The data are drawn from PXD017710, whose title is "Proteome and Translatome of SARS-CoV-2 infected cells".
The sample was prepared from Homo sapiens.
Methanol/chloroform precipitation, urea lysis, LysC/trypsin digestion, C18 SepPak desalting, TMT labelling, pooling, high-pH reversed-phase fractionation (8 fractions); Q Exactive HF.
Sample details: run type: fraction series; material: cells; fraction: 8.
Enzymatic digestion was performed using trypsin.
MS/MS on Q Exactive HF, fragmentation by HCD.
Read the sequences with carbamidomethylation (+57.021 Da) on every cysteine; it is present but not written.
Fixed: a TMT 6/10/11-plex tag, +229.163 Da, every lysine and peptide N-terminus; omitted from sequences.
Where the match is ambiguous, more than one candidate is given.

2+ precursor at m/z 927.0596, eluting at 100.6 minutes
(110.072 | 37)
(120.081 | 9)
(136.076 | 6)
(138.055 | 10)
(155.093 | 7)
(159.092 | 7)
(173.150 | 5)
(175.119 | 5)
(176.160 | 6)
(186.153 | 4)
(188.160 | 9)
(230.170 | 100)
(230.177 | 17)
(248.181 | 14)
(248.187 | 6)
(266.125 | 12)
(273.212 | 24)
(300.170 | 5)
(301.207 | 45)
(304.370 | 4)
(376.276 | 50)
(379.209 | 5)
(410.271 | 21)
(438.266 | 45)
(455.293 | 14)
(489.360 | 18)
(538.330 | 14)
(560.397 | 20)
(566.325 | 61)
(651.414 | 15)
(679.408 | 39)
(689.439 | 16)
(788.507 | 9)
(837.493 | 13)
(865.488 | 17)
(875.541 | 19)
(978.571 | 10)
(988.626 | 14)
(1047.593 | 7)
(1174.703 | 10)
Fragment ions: 376.276 [y1 +K] | 489.360 [y2 +L] | 560.397 [y3 +A] | 689.439 [y4 +E] | 788.507 [y5 +V] | 875.541 [y6 +S] | 988.626 [y7 +L] | 1174.703 [y8 +W] | 301.207 [b1 +A] | 438.266 [b2 +H] | 566.325 [b3 +Q] | 679.408 [b4 +L] | 865.488 [b5 +W] | 978.571 [b6 +L] | 1047.593 [b7-H2O] | 273.212 [a1] | 410.271 [a2] | 538.330 [a3] | 651.414 [a4] | 837.493 [a5] | 266.125 [int HQ] | 300.170 [int LW] | 379.209 [int HQL] | 110.072 [imm H] | 159.092 [imm W] | 230.170 [cleaved tag]
Leading candidate: AHQLWLSVEALK (prob. 0.99)
Mods: only the fixed ones
Chemical formula: C81[13C]8H143N19[15N]2O21
Precursor mass error: +3.8 ppm
Share of listed intensity explained: 85%
Backbone bonds with an ion: 11 of 11
Order taken from the database: none